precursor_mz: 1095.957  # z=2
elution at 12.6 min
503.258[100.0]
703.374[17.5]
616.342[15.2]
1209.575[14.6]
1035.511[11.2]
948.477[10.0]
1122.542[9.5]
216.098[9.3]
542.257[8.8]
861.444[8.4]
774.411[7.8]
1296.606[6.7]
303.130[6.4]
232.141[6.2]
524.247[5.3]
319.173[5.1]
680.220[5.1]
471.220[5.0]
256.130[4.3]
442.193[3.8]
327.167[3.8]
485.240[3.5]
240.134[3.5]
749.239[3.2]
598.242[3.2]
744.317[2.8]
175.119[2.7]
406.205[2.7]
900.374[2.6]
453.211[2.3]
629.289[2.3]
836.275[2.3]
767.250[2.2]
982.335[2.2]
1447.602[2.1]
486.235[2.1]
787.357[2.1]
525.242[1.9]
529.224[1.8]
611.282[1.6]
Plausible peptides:
#1 SQSPAASDC(+47.98)SSSSSSASLPSSGR (confidence 0.90)
Chemical formula: C81H135N27O42S
Explained intensity: 91%
Backbone bonds with an ion: 20 of 22
Order not fixed by the main ion series: S1-Q2, P4-A5
Peak assignments: {"y1+": 175.119, "y2+": 232.141, "y3+": 319.173, "y4+": 406.205, "y5+": 503.258, "y6+": 616.342, "y7+": 703.374, "y8+": 774.411, "y9+": 861.444, "y10+": 948.477, "y11+": 1035.511, "y12+": 1122.542, "y13+": 1209.575, "y14+": 1296.606, "y15+": 1447.602, "b2+": 216.098, "b3+": 303.130, "b5+": 471.220, "b6+": 542.257, "b7+": 629.289, "b8+": 744.317, "b10+": 982.335, "y5-NH3+": 486.235, "b5-H2O+": 453.211, "b6-H2O+": 524.247, "b7-H2O+": 611.282, "int PAA": 240.134, "int SPA": 256.130, "int SPAA": 327.167, "int PAASD": 442.193}

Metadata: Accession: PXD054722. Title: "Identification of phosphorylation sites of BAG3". The sample comes from Homo sapiens. Recorded for this sample: strain: HEK293; material: cells; genotype: BAG3-FLAG + CaMKIIβ(D-S)-Myc overexpression; extract: anti-FLAG immunoprecipitate, BAG3 gel band, trypsin digest. Protein cleavage by trypsin. The fragmentation method was HCD, and the measurements were made on Q Exactive.